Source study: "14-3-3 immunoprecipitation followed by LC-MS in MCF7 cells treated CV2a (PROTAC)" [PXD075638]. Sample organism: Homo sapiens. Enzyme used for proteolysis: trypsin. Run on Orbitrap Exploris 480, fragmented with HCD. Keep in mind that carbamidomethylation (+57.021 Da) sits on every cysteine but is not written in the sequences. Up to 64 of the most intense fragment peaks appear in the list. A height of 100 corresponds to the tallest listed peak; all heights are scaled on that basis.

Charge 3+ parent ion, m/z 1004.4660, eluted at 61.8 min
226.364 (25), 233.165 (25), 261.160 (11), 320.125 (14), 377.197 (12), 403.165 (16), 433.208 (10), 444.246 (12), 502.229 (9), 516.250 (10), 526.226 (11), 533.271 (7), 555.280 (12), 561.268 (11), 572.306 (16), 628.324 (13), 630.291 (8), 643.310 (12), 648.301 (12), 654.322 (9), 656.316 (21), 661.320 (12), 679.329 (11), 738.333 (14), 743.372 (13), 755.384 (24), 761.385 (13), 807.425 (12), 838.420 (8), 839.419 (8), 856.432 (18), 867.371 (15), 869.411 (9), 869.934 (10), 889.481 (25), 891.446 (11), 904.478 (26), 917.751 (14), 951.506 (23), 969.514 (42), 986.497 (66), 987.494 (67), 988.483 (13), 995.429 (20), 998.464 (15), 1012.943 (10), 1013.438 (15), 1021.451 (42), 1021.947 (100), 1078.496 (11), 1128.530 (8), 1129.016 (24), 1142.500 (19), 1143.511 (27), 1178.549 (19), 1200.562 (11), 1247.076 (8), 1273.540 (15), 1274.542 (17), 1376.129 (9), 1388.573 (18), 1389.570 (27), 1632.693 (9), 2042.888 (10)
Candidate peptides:
  FLSNGHVTIPGQQ(deam)DKDMFQETMEAMR (prob. 45%)
  FLSNGHVTIPGQ(deam)QDKDMFQETMEAMR (prob. 45%)
Positional isomers that this scan does not fully resolve.
Taxon: Homo sapiens
Fragment matches for the first candidate: 377.197 is y3 | 738.333 is y6 | 867.371 is y7 | 995.429 is y8 | 1142.500 is y9 | 1273.540 is y10 | 1388.573 is y11 | 2042.888 is y17 | 1021.947 is y17^2+ | 1078.496 is y18^2+ | 1129.016 is y19^2+ | 1178.549 is y20^2+ | 1247.076 is y21^2+ | 1376.129 is y24^2+ | 917.751 is y24^3+ | 261.160 is b2 | 656.316 is b6 | 755.384 is b7 | 856.432 is b8 | 969.514 is b9 | 869.934 is b16^2+ | 1012.943 is y17-H2O^2+ | 1013.438 is y17-NH3^2+ | 502.229 is b5-NH3 | 838.420 is b8-H2O | 839.419 is b8-NH3 | 951.506 is b9-H2O | 1128.530 is b20-H2O^2+ | 233.165 is a2 | 628.324 is a6 | 998.464 is p-H2O^3+ | 1143.511 is y9 13C | 1274.542 is y10 13C | 1389.570 is y11 13C